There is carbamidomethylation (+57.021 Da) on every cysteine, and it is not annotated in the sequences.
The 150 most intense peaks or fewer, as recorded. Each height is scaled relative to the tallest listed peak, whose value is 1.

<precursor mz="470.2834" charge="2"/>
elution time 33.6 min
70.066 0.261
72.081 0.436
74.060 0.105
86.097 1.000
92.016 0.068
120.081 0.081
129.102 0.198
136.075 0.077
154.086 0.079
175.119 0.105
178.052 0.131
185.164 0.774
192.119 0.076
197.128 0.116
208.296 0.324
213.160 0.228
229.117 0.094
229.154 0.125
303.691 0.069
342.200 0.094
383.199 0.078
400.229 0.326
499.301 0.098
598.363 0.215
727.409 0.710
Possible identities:
1. LVEVVPGAR	0.99
Molecular formula: C42H74N12O12
Theoretical neutral mass: 938.5549 Da
Mass error: -2.8 ppm
Explained intensity: 77%
Cleavages seen: 5 of 8
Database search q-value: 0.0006
From protein: 3-hydroxybutyryl-CoA dehydrogenase (RAM_45845, A0A9R0UDZ0)
Organism: Amycolatopsis mediterranei
Peak annotations: imm(P) = 70.066, imm(V) = 72.081, imm(L/I) = 86.097, y1 = 175.119, a2 = 185.164, internal VP = 197.128, b2 = 213.160, internal VE = 229.117, b3 = 342.200, y4-NH3 = 383.199, y4 = 400.229, y5 = 499.301, y6 = 598.363, y7 = 727.409

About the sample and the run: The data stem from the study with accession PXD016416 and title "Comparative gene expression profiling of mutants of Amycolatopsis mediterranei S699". The sample was prepared from Amycolatopsis mediterranei S699. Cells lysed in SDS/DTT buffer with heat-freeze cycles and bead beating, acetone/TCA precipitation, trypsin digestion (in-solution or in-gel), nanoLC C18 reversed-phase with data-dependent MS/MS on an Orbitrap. The sample: material: cells. The proteins had been digested by trypsin. Spectrometer: Q Exactive.